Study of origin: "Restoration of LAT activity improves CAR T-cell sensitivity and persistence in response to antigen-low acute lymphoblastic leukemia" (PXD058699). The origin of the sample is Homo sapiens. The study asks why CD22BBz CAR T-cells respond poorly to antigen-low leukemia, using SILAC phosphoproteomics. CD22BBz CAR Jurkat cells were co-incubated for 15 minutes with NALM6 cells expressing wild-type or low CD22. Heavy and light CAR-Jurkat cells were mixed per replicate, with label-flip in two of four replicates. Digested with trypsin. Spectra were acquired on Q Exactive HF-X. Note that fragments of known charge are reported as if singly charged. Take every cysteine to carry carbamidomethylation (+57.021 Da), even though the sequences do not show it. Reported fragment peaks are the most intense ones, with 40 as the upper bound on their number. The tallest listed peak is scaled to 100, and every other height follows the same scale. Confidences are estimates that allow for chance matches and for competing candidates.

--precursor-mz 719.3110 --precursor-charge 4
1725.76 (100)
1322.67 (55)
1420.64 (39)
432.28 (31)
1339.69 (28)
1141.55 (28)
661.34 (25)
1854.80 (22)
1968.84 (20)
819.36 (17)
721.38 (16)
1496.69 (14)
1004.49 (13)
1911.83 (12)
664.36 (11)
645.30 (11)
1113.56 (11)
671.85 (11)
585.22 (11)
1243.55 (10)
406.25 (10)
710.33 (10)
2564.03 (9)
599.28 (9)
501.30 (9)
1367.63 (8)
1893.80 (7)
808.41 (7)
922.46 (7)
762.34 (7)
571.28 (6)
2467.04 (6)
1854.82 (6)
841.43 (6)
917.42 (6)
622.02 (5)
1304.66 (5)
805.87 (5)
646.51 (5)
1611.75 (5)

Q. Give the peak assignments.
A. [(432.28, "y(4)"), (501.30, "y(5)-H3PO4"), (571.28, "b(9)(2+)"), (585.22, "PEEGGD internal"), (599.28, "y(5)"), (645.30, "b(5)"), (664.36, "y(6)-H3PO4"), (721.38, "y(7)-H3PO4"), (762.34, "y(6)"), (805.87, "b(14)(2+)"), (808.41, "y(8)-H3PO4"), (819.36, "y(7)"), (841.43, "b(7)"), (922.46, "y(10)-H3PO4"), (1004.49, "b(8)"), (1141.55, "b(9)"), (1496.69, "b(12)"), (1725.76, "b(15)"), (1854.80, "b(16)"), (1893.80, "b(17)-H2O"), (1911.83, "b(17)"), (1968.84, "b(18)")]

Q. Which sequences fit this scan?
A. TEDR(+6)HPVYHPEEGGDEGGSGYS(ph)PPSK(+4) [almost certain]

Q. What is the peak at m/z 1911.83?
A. m/z 1911.83: b(17), the first 17 residues (TEDRHPVYHPEEGGDEG), charge 1+.